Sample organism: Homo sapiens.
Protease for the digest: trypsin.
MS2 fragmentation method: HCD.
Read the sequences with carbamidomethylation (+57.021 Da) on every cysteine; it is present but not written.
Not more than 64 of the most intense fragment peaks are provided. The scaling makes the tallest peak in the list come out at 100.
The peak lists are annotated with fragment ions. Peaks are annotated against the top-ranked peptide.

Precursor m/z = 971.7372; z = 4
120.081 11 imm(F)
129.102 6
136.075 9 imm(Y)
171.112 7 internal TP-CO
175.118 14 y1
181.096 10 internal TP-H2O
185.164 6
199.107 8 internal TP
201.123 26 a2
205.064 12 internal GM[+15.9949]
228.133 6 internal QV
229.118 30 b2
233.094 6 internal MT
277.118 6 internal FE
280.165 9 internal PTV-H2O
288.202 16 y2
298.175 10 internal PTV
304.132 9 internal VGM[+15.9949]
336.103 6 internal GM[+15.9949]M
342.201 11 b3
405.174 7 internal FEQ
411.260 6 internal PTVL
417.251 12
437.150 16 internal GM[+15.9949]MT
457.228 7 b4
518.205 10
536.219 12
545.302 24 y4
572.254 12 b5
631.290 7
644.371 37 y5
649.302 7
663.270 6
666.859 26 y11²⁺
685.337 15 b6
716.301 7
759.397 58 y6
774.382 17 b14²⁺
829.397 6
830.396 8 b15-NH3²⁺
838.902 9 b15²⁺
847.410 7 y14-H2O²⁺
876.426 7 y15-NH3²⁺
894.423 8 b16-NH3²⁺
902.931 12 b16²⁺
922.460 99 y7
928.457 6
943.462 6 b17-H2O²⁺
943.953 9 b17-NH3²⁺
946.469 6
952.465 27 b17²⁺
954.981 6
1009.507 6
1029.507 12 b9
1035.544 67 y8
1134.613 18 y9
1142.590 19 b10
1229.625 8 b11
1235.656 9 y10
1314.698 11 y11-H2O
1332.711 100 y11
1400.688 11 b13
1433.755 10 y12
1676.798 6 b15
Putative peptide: DLIDDLKSELSGNFEQVIVGM[+15.9949]MTPTVLYDVQELR, tentative; DLIDDLKSELSGNFEQVIVGMM[+15.9949]TPTVLYDVQELR, tentative
Positional isomers that this scan does not fully resolve.
Protein match: Annexin A4 (ANXA4, P09525); Location: 63-96; Precursor neutral mass: 3882.920 Da